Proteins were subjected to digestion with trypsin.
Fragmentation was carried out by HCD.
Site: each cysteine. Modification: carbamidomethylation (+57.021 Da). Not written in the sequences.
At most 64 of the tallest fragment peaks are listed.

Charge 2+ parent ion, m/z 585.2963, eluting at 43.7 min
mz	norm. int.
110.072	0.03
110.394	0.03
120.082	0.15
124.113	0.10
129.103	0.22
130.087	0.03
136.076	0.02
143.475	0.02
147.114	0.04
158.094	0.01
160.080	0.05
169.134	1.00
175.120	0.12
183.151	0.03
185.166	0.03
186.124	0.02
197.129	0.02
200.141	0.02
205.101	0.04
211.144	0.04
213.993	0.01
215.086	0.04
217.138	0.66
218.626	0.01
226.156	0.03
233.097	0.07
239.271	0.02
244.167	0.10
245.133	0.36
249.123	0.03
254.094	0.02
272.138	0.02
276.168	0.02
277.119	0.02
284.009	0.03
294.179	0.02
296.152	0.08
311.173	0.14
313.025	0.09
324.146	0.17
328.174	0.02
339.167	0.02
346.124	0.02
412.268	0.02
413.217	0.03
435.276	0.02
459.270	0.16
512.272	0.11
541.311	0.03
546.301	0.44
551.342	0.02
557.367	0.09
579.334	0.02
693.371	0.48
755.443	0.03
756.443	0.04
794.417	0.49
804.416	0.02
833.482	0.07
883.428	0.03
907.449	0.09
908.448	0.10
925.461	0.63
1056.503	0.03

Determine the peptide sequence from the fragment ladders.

A precursor at m/z 585.2963 with charge 2+ means a neutral mass of 1168.578 Da.

The y ladder begins at 19.018 (water plus a proton) and is read from the C-terminus:
y1 175.120: +156.102 = R
y? 459.270: +284.150 = a gap that may be Q + R (this step gives no order)
y? 546.301: +87.031 = S
y? 693.371: +147.070 = F
y? 794.417: +101.046 = T
y? 925.461: +131.044 = M
y? 1056.503: +131.042 = M
What is left from the last y ion to MH+: 113.08 = L/I

These singly charged ions give only part of the sequence: LMMTFS{284.150}R. L is written for L/I.

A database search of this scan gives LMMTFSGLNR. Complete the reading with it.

- GLN: calculated 284.148, observed 284.150
Whole peptide: calculated 1168.573 Da, measured 1168.578.

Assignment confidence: near certain
Assignments: 120.082 [imm. F], 158.094 [y1-NH3], 175.120 [y1], 205.101 [MT-CO internal], 215.086 [MT-H2O internal], 217.138 [a2], 233.097 [MT internal], 245.133 [b2], 249.123 [TF internal], 272.138 [y2-NH3], 459.270 [y4], 546.301 [y5], 693.371 [y6], 794.417 [y7], 907.449 [y8-H2O], 908.448 [y8-H2O isotope], 925.461 [y8], 1056.503 [y9]